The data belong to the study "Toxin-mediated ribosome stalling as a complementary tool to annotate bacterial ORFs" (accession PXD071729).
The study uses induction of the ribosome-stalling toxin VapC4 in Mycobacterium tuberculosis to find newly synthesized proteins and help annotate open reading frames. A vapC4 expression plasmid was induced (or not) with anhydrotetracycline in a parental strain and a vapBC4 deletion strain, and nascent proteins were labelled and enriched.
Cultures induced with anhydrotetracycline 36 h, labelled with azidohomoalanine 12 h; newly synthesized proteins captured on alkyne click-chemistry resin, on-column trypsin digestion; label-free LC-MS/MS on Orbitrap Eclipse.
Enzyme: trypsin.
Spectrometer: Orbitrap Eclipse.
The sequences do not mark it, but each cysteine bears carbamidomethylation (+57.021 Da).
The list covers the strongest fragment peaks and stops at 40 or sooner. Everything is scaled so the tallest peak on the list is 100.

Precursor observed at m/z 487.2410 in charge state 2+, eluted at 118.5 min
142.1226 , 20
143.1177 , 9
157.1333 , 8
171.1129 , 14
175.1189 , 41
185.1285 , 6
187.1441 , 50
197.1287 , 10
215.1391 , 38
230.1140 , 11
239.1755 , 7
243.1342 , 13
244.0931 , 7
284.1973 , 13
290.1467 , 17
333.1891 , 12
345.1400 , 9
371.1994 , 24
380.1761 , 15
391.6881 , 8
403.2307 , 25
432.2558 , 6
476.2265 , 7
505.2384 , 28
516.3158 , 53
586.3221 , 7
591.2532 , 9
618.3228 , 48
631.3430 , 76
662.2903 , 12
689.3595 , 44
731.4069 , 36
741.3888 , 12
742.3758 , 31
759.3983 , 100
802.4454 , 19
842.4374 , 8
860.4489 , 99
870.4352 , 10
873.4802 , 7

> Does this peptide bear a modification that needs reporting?
Modifications to report: none.

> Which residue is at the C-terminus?
Arginine (R).

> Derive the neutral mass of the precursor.
972.467 Da, i.e. (m/z − 1.00728) × 2.

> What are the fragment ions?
{"y1": 175.1189, "y2": 290.1467, "y3": 476.2265, "y4": 591.2532, "y5": 662.2903, "y6++": 380.1761, "b2": 215.1391, "b2-H2O": 197.1287, "a2": 187.1441, "a3": 284.1973}

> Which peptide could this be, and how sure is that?
LTPADWDR (99%)
Likely also present: VAIALGDSAR, charge 2, m/z 486.78; its peaks: b2 171.1129, y3 333.1891, y5 505.2384, y6 618.3228, y7 689.3595, y8 802.4454, y9 873.4802